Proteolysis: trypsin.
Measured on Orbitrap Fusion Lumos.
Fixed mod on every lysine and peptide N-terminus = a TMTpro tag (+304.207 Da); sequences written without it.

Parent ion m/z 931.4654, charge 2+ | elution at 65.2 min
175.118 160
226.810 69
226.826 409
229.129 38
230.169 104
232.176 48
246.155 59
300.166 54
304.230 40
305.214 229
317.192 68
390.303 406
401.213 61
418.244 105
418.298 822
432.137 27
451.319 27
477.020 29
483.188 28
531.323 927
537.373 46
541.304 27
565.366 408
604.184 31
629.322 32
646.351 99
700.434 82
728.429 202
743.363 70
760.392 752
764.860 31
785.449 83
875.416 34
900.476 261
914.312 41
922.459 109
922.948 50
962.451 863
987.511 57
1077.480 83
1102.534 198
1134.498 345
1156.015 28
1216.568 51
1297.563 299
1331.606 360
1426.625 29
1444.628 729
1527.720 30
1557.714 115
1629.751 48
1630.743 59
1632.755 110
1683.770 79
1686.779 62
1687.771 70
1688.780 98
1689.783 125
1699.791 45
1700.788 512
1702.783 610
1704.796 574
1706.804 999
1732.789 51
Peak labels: 175.12 is y1 +R, 246.16 is y2 +A, 317.19 is y3 +A, 418.24 is y4 +T, 531.32 is y5 +I, 646.35 is y6 +D, 760.39 is y7 +N, 875.42 is y8 +D, 962.45 is y9 +S, 1077.48 is y10 +D, 1134.50 is y11 +G, 1297.56 is y12 +Y, 1444.63 is y13 +F, 418.30 is b1 +I, 565.37 is b2 +F, 728.43 is b3 +Y, 785.45 is b4 +G, 900.48 is b5 +D, 987.51 is b6 +S, 1102.53 is b7 +D, 1216.57 is b8 +N, 1331.61 is b9 +D, 229.13 is y2-NH3, 300.17 is y3-NH3, 401.21 is y4-NH3, 629.32 is y6-NH3, 743.36 is y7-NH3, 1426.63 is y13-H2O, 1527.72 is b11-H2O, 390.30 is a1, 537.37 is a2, 700.43 is a3, 922.46 is prec-H2O²⁺, 922.95 is prec-NH3²⁺, 432.14 is int DSDN, 483.19 is int FYGD, 305.21 is cleaved tag
Likeliest peptide: IFYGDSDNDITAAR, 99%
Mods: only the fixed ones | Formula: C75[13C]7H125N19[15N]2O28 | Theoretical neutral mass: 1860.9178 Da | Measured neutral mass: 1860.916 Da | Order not fixed by the main ion series: none